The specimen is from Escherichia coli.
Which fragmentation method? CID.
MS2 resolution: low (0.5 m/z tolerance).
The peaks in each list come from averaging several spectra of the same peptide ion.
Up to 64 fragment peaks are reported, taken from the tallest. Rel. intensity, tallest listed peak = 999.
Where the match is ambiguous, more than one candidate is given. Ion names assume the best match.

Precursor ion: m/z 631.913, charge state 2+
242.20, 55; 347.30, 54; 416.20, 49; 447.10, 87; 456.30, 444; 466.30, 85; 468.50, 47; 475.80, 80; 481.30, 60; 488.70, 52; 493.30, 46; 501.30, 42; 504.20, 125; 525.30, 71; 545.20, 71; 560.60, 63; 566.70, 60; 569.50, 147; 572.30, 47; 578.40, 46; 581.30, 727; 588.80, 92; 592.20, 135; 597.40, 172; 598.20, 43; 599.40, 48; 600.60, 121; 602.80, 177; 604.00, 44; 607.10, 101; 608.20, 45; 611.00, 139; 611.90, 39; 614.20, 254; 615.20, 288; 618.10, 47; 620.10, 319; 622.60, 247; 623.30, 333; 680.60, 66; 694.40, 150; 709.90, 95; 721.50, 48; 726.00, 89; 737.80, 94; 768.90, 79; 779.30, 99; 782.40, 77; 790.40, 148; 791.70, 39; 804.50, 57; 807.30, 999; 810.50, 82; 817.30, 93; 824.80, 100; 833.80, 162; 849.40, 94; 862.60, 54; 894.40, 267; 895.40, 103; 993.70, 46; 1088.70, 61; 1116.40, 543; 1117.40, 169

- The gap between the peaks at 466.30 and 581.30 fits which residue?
  Observed 115.00, residue mass 115.03, matched to aspartate (D).

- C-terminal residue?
  That is lysine (K).

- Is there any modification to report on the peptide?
  No, nothing to report.

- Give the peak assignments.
  242.20 y2-H2O
456.30 y4
466.30 b4
569.50 y5
581.30 b5
623.30 prec-H2O++
694.40 b6
790.40 b7-NH3
807.30 b7
894.40 y8
895.40 y8 13C
1088.70 a10
1116.40 b10
1117.40 b10 13C

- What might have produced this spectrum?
  VIRPDILPVIK
Confidence: 99%

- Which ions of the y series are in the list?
  y4, y5 and y8.

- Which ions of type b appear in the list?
  b4, b5, b6, b7 and b10.

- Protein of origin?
  Probable protein kinase UbiB (ubiB, P0A6A0), residues 154 to 164.

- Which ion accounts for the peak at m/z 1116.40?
  Assignment for m/z 1116.40: b10, i.e. the first 10 residues (VIRPDILPVI), charge 1+.